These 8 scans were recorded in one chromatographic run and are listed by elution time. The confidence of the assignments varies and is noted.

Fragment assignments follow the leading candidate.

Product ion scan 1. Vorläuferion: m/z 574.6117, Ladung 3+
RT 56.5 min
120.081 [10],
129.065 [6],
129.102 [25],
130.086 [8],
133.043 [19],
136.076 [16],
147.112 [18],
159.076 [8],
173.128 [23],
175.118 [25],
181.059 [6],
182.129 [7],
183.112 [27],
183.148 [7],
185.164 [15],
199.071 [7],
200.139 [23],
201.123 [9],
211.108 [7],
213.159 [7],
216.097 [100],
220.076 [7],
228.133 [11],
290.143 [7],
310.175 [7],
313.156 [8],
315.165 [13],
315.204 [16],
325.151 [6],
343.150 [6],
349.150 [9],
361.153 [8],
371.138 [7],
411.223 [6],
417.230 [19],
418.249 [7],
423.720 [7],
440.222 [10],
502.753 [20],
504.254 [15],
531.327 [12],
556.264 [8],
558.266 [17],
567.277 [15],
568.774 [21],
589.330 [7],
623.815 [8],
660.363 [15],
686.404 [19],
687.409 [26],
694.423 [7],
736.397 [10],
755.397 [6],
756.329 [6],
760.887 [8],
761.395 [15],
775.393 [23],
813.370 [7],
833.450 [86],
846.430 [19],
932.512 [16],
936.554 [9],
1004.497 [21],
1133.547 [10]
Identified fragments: 133.043 [imm(C(cam))]; 175.118 [y(1)]; 200.139 [a(2)]; 211.108 [b(2)-NH3]; 228.133 [b(2)]; 290.143 [y(2)]; 361.153 [internal-C[+57.0215]SL]; 371.138 [b(3)-NH3]; 423.720 [y(7)^2]; 502.753 [y(9)^2]; 531.327 [y(4)]; 558.266 [y(10)-H2O^2]; 567.277 [y(10)^2]; 623.815 [y(11)^2]; 660.363 [y(5)]; 756.329 [b(7)-H2O]; 775.393 [y(6)]; 846.430 [y(7)]; 1004.497 [y(9)]; 1133.547 [y(10)]
Putative IDs:
#1 QVC[+57.0215]SLEGTADELKDR picked at isotope +1 [99%]

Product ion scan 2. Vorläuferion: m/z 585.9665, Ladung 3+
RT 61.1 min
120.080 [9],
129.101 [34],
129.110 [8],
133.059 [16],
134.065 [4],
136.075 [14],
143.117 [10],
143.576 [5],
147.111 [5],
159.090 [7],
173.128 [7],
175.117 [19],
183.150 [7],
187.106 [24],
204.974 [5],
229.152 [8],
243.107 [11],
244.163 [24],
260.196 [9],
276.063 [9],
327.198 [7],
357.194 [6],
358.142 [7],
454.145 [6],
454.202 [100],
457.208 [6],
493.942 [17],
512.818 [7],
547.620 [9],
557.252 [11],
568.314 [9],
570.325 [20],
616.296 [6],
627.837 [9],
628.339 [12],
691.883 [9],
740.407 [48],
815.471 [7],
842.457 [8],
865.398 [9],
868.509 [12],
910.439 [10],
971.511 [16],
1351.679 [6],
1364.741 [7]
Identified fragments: 175.117 [y(1)]; 276.063 [b(2)]; 493.942 [y(13)^3]; 512.818 [y(9)^2]; 570.325 [y(10)^2]; 627.837 [y(11)^2]; 628.339 [y(11)^2 13C]; 691.883 [y(12)^2]; 740.407 [y(13)^2]; 868.509 [y(8)]; 1364.741 [y(12)-H2O]
Putative IDs:
#1 DC[+57.0215]PKDDRPEIAILGR picked at isotope +1 [99%]

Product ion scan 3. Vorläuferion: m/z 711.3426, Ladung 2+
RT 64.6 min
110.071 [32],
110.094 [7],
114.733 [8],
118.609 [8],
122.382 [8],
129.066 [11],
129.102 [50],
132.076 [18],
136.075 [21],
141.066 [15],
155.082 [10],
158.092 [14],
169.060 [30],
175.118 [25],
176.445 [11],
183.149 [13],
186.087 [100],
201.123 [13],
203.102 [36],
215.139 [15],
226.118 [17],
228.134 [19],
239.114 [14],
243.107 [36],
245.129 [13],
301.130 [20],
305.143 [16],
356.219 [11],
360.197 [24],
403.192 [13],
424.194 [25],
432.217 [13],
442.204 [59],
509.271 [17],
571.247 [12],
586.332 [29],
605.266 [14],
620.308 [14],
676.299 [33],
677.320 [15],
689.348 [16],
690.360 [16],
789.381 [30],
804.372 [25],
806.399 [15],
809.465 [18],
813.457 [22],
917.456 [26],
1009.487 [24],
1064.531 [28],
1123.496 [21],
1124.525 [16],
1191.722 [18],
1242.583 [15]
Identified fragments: 110.071 [imm(H)]; 129.066 [y(1)-H2O]; 136.075 [imm(Y)]; 158.092 [a(2)]; 169.060 [b(2)-NH3]; 186.087 [b(2)]; 305.143 [y(3)]; 424.194 [y(4)-H2O]; 442.204 [y(4)]; 605.266 [y(5)]; 676.299 [y(6)]; 789.381 [y(7)]; 1009.487 [y(9)]; 1123.496 [y(10)]
Putative IDs:
#1 ANLNGYLAYHTGQ [99%]

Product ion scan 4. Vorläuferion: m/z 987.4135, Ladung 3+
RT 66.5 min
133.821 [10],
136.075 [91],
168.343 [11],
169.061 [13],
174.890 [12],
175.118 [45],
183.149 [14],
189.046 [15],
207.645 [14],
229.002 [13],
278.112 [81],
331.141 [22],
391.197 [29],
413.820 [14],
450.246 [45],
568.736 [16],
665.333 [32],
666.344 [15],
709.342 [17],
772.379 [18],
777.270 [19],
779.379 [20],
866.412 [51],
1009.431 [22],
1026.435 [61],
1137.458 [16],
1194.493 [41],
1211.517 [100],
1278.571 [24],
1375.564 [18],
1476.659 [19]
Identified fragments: 136.075 [imm(Y)]; 175.118 [y(1)]; 278.112 [b(2)]; 331.141 [internal-IC[+57.0215]G]; 391.197 [b(3)]; 450.246 [y(3)]; 665.333 [y(5)]; 779.379 [y(6)]; 866.412 [y(7)]; 1026.435 [y(8)]; 1137.458 [y(9)-NH3]; 1194.493 [y(10)-NH3]; 1211.517 [y(10)]
Putative IDs:
#1 YNIC[+57.0215]GIDSSTDGGGSTYGQC[+57.0215]SNSQFQR picked at isotope +1 [90%]

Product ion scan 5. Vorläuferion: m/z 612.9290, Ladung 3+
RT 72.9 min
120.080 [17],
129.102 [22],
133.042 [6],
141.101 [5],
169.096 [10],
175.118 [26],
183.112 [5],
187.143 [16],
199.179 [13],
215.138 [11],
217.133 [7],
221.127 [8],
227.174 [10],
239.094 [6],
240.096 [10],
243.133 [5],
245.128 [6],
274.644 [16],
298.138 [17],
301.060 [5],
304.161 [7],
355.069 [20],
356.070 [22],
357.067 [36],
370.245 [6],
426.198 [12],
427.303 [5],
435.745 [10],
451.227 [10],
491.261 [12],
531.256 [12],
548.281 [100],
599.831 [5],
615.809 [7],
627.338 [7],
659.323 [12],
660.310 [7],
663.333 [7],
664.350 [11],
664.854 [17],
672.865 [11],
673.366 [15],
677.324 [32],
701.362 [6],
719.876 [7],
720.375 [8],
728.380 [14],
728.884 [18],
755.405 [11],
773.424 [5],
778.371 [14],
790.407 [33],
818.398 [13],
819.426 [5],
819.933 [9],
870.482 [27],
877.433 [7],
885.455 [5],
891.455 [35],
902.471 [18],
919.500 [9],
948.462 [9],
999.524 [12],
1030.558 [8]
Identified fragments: 120.080 [imm(F)]; 133.042 [a(1)]; 175.118 [y(1)]; 663.333 [y(4)]; 877.433 [y(6)]; 948.462 [y(7)]
Putative IDs:
#1 C[+57.0215]NNDNGDVAVDFFH[+57.0215]R [35%]

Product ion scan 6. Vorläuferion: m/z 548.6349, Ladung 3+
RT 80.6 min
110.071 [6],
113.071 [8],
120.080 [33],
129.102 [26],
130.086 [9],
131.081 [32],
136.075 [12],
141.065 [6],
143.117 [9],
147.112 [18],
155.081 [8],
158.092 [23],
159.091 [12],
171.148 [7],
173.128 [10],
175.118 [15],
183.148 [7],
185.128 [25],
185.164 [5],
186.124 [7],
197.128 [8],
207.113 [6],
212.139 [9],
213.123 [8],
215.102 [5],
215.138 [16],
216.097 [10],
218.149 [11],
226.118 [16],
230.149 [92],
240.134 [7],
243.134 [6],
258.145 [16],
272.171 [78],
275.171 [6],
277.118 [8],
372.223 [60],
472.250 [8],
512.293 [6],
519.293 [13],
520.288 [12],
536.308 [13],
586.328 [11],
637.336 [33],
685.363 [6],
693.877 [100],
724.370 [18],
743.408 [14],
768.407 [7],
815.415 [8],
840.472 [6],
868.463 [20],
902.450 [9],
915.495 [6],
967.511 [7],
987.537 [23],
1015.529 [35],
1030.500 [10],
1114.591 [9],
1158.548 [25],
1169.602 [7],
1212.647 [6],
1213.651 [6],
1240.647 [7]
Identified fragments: 120.080 [imm(F)]; 129.102 [y(1)-H2O]; 130.086 [y(1)-NH3]; 131.081 [a(1)]; 147.112 [y(1)]; 155.081 [internal-PG]; 159.091 [imm(W)]; 218.149 [y(2)]; 226.118 [internal-PGA]; 230.149 [a(2)]; 240.134 [b(2)-H2O]; 258.145 [b(2)]; 275.171 [y(3)]; 372.223 [y(4)]; 472.250 [internal-ISDR]; 519.293 [y(5)]; 536.308 [y(9)^2]; 637.336 [y(11)^2]; 685.363 [b(11)^2]; 693.877 [y(12)^2]; 743.408 [y(13)^2]; 1169.602 [y(10)-NH3]
Putative IDs:
#1 [+57.0215]-TVISDRPLWFPGAK [85%]

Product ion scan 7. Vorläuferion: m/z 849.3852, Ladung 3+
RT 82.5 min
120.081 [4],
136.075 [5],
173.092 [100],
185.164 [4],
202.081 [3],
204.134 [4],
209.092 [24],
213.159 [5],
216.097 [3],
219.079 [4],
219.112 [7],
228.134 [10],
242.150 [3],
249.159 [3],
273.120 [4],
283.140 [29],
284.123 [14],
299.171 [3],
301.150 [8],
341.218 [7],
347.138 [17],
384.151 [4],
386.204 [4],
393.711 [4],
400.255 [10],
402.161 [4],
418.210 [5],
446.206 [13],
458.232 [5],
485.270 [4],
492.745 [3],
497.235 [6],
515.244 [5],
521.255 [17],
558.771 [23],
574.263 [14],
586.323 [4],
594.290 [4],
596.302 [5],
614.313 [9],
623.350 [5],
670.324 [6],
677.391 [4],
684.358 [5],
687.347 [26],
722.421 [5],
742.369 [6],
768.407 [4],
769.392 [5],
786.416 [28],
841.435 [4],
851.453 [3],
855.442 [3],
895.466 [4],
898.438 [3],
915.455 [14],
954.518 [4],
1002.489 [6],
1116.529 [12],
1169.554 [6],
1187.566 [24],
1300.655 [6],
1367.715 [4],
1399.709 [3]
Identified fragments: nothing assigned
Putative IDs: no confident match

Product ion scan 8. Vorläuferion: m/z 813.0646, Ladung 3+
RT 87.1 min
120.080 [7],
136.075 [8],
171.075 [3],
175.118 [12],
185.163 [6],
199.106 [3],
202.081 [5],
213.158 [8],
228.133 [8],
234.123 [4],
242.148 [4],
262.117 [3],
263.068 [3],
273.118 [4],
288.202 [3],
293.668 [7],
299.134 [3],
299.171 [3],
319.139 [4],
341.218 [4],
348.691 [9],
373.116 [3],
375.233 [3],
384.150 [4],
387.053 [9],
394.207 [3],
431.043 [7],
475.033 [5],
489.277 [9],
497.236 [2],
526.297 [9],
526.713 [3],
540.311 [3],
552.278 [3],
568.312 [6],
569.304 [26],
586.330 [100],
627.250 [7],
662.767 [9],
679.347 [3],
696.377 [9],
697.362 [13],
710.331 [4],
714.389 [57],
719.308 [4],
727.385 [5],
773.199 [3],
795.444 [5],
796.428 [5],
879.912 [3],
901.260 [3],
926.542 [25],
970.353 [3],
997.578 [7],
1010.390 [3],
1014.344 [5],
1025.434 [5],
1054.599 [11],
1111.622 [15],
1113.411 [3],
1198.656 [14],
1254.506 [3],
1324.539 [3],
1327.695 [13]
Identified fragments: nothing assigned
Putative IDs: no confident match

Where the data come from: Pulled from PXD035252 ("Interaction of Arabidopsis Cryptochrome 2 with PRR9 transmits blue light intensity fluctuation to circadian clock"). Species sampled: Arabidopsis thaliana. The study asks how blue light intensity reaches the Arabidopsis circadian clock, showing that CRY2 binds the clock protein PRR9 and limits its phosphorylation. Immunoprecipitation-mass spectrometry of PRR9-GFP from blue-light-exposed transgenic seedlings, in biological replicates, was used to map in vivo PRR9 phosphorylation sites. Two-week-old PRR9:PRR9-GFP seedlings, 5 h blue light; GFP-Trap immunoprecipitation, on-bead trypsin digestion; 20 cm EASY-Spray C18 nanoLC, 75 min gradient; Orbitrap Fusion Lumos DDA with HCD; Proteome Discoverer 2.4 with phosphorylation as variable modification. Sample conditions: genotype: PRR9:PRR9-GFP transgenic; material: seedlings; treatment: blue light 40 µmol m-2 s-1; time: 5 h blue light from ZT0 (ZT5); medium: MS medium with 3% sucrose; extract: GFP-Trap immunoprecipitation of PRR9-GFP, on-bead trypsin digest. Proteins were digested with trypsin. Acquisition: HCD on Orbitrap Fusion Lumos.